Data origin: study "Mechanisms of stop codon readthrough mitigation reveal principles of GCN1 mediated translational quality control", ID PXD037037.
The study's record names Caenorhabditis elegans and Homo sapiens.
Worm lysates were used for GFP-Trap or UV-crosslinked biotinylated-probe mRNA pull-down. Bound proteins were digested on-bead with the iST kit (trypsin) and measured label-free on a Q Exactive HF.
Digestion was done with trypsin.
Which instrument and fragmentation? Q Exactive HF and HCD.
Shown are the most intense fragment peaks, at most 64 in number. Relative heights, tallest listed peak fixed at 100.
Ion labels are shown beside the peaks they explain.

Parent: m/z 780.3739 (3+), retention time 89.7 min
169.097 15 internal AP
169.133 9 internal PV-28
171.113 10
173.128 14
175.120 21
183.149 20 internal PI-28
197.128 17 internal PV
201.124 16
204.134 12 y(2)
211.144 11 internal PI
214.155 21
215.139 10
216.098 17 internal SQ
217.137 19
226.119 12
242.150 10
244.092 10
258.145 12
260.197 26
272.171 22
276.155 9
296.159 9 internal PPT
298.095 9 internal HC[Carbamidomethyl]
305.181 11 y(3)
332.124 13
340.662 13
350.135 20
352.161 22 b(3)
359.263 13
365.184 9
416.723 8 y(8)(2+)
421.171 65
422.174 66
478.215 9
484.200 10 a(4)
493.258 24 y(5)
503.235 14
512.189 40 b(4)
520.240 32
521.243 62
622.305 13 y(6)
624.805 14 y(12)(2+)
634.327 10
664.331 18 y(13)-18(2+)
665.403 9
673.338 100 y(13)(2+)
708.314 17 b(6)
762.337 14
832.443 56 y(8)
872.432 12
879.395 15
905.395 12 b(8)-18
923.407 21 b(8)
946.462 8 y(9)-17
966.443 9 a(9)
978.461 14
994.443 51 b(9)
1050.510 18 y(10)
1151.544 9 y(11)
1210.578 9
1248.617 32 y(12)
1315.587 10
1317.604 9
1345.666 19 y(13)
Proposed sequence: DVHC[Carbamidomethyl]PVSQAPPTSMPIESTTGK (prob. 0.99)
Modified residues: carbamidomethylation on C4
Theoretical neutral mass: 2338.0933 Da
Precursor error: +2.8 ppm
Matched intensity: 50%
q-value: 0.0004
Protein: Uncharacterized protein (CELE_H38K22.6, Q0WKU4)
Neutral mass: 2338.100 Da